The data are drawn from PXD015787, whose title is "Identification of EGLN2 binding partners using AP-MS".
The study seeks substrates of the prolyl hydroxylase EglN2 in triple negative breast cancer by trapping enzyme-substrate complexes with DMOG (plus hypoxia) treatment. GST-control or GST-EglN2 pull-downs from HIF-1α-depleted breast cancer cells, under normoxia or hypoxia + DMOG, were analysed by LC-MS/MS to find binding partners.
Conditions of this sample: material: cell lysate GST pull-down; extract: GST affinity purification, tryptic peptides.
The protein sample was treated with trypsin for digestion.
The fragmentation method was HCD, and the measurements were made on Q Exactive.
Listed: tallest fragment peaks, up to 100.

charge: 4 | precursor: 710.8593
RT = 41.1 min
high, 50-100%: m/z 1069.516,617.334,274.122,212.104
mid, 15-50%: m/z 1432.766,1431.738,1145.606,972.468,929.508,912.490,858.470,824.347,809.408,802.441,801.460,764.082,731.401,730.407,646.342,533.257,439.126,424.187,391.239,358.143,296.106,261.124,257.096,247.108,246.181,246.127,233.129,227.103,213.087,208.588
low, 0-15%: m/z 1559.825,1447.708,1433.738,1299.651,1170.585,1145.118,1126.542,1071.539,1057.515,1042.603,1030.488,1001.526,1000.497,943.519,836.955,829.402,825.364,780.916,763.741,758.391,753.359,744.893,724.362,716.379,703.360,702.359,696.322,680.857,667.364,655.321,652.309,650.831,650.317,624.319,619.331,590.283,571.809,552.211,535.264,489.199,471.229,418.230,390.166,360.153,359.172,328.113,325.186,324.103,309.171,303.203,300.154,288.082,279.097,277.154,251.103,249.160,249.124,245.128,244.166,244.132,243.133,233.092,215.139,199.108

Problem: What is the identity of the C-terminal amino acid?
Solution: Residue: lysine (K).

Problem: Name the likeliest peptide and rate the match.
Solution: LC[Carbamidomethyl]YDPDFEKLKPEYLQALPEMLK
Certainty: very high, 99%
Runners-up: n/a

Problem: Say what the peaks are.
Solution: a_2 at 246.13 | b_2 at 274.12 | y_5^2 at 309.17 | internal DPD at 328.11 | internal PEM at 358.14 | internal PDF at 360.15 | internal PEY at 390.17 | y_3 at 391.24 | internal C[Carbamidomethyl]YD at 439.13 | internal LPEM at 471.23 | internal PDFE at 489.20 | b_4 at 552.21 | y_5 at 617.33 | y_12^2 at 716.38 | y_6 at 730.41 | y_18^3 at 731.40 | y_19^3 at 763.74 | y_19^3 13C at 764.08 | y_7 at 801.46 | y_14^2 at 836.96 | y_8-NH3 at 912.49 | y_8 at 929.51 | y_9 at 1042.60 | y_19^2 at 1145.12 | y_12 at 1431.74 | y_13 at 1559.83

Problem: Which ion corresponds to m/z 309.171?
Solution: Peak at m/z 309.171, assigned y_5^2: the last 5 residues (PEMLK), charge 2+.

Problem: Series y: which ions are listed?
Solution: y3, y5, y6, y7, y8, y9, y12, y13, y14, y18 and y19.